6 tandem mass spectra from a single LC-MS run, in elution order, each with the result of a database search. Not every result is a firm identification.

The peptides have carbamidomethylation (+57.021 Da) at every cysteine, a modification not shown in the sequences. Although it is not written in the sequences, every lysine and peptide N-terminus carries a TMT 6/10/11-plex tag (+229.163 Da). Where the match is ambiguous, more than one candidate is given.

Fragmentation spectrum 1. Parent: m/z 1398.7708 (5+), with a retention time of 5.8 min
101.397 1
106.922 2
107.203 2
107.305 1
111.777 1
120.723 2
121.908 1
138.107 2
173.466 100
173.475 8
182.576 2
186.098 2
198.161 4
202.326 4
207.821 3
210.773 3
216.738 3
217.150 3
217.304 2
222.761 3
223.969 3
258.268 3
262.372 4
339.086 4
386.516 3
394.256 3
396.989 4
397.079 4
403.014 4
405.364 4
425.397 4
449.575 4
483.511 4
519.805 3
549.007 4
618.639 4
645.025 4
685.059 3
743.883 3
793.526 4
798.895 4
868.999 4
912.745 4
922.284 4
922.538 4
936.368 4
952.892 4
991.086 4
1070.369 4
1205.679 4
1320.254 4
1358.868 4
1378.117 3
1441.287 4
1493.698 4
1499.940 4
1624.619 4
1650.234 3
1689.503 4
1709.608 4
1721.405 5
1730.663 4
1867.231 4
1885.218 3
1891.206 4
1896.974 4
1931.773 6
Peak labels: no ion series assigned
Sequence: no confident match
Measured neutral mass: 6988.818 Da

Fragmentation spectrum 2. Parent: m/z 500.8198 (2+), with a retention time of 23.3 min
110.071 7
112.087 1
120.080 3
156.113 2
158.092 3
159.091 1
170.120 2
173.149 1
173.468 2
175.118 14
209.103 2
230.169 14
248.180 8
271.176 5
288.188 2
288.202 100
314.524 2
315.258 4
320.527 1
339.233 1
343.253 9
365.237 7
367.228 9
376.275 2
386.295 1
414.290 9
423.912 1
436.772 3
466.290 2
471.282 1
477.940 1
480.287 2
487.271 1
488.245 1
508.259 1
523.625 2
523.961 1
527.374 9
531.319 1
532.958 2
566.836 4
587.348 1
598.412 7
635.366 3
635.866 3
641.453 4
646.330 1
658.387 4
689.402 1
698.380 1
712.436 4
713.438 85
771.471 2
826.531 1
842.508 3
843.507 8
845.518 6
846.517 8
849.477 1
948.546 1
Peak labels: 288.202 y2; 713.438 b5; 175.118 y1; 230.169 cleaved tag; 527.374 b3; 343.253 b1; 414.290 b2; 598.412 b4; 271.176 y2-NH3; 658.387 y6; 315.258 a1; 158.092 y1-NH3; 386.295 a2; 112.087 imm R-NH3; 587.348 y5
Sequence: LALADIR, probability 80%; else something else, probability 20%
Measured neutral mass: 999.625 Da

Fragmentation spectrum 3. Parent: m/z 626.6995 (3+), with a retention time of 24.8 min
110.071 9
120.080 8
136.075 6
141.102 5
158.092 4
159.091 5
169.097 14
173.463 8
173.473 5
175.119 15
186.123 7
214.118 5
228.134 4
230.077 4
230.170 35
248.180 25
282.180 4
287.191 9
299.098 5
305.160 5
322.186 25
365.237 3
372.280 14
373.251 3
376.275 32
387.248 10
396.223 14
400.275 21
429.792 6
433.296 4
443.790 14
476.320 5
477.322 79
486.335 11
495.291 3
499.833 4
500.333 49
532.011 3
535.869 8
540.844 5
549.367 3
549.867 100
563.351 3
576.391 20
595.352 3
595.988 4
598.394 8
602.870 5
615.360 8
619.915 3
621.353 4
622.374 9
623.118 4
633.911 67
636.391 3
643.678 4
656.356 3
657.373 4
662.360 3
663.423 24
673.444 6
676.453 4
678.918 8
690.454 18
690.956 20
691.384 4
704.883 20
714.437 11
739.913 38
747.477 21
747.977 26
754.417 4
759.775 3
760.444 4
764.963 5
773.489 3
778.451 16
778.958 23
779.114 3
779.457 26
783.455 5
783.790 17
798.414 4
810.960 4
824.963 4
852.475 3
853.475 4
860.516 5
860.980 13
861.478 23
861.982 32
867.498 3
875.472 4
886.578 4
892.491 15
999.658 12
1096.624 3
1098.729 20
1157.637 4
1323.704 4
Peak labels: 739.913 y10²⁺; 230.170 cleaved tag; 779.457 b10²⁺ M+1; 322.186 y2; 778.958 b10²⁺; 400.275 b2; 175.119 y1; 372.280 a2; 714.437 b9²⁺; 622.374 b7²⁺; 287.191 b1; 120.080 imm F; 678.918 b8²⁺; 136.075 imm Y; 540.844 b6²⁺; 305.160 y2-NH3; 476.320 b5²⁺; 158.092 y1-NH3; 691.384 y9²⁺; 798.414 y6
Sequence: GIPPKEYLAEFR, probability 99%
PTMs: only the fixed ones; Precursor mass error: -2.7 ppm; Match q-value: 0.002; From protein: Large ribosomal subunit protein uL3m (CTHT_0002530, G0RZD0); Protein's organism: Chaetomium thermophilum; Measured neutral mass: 1877.077 Da

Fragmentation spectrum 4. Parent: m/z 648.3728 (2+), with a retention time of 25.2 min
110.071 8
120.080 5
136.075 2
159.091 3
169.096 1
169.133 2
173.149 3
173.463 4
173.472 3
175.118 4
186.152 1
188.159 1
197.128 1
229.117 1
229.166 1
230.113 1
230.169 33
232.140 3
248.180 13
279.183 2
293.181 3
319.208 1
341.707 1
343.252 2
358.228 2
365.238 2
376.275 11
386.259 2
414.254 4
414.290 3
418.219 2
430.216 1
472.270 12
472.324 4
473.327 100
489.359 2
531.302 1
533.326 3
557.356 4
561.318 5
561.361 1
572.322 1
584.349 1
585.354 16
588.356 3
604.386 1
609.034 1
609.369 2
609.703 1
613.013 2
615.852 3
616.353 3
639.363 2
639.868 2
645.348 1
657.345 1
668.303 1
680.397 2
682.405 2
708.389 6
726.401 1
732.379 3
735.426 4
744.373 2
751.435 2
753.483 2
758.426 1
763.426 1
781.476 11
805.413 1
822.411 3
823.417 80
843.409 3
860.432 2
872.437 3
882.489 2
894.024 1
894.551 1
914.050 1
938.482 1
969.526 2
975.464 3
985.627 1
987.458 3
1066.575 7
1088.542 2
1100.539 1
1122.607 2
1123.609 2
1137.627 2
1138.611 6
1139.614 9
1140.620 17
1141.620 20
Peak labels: 473.327 y2; 823.417 b5; 230.169 cleaved tag; 376.275 y1; 708.389 b4; 120.080 imm F; 561.318 b3; 414.254 b2; 735.426 y4; 533.326 a3; 588.356 y3; 639.868 precursor-H2O²⁺ M+1; 386.259 a2; 882.489 y5; 639.363 precursor-H2O²⁺; 680.397 a4; 969.526 y6; 805.413 b5-H2O
Sequence: PSFFDPK, probability 85%; else something else, probability 15%
PTMs: only the fixed ones; Precursor mass error: -1.3 ppm; Measured neutral mass: 1294.731 Da

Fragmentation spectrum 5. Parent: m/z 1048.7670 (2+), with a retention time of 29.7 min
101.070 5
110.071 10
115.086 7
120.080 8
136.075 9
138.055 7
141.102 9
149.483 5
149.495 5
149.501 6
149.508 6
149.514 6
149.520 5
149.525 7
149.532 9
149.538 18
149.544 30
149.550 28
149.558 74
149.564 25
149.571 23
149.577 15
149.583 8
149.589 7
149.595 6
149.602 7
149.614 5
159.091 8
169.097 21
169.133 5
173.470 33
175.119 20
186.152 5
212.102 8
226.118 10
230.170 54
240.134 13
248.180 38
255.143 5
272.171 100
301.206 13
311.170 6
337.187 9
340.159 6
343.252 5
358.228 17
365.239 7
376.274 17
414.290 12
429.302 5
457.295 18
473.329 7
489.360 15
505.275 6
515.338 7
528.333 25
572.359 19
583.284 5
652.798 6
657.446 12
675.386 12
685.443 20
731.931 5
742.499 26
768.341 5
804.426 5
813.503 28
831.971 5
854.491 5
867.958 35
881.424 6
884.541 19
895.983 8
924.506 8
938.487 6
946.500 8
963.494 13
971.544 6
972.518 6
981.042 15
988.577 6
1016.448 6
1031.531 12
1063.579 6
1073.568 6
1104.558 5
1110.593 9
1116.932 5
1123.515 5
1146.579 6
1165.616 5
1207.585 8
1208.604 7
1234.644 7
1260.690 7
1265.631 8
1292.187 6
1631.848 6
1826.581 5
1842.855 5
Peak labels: no ion series assigned
Sequence: unidentified
Measured neutral mass: 2095.519 Da

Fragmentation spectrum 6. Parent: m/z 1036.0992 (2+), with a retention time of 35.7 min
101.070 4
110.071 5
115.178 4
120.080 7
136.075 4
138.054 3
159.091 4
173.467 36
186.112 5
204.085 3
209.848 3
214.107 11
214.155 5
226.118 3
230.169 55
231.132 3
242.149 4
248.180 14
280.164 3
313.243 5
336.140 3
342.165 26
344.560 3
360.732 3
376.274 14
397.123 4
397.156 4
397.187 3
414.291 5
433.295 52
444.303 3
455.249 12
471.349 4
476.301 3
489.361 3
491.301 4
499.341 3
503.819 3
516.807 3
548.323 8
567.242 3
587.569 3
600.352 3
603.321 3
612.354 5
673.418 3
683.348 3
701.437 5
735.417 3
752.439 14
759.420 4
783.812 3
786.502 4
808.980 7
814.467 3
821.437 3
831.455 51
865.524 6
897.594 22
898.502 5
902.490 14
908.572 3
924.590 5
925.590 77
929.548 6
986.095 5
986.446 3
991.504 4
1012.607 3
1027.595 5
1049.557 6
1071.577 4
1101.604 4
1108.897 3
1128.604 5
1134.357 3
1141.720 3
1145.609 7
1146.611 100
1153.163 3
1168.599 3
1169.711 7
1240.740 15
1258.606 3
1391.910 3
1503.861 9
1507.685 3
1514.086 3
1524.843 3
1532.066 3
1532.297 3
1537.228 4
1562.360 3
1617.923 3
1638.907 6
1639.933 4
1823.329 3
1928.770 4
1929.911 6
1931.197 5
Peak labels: no ion series assigned
Sequence: unknown
Measured neutral mass: 2070.184 Da

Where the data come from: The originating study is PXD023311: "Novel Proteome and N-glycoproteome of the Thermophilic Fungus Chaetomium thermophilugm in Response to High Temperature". The sample material stems from Thermochaetoides thermophila. Sample details: strain: CGMCC 3.17990; material: mycelium; medium: CCM medium; time: 3 days growth; temperature: 30, 50 and 55 °C mixed in one TMT set; fraction: 14. The digesting enzyme was trypsin. Instrument: Q Exactive Plus; fragmentation: HCD.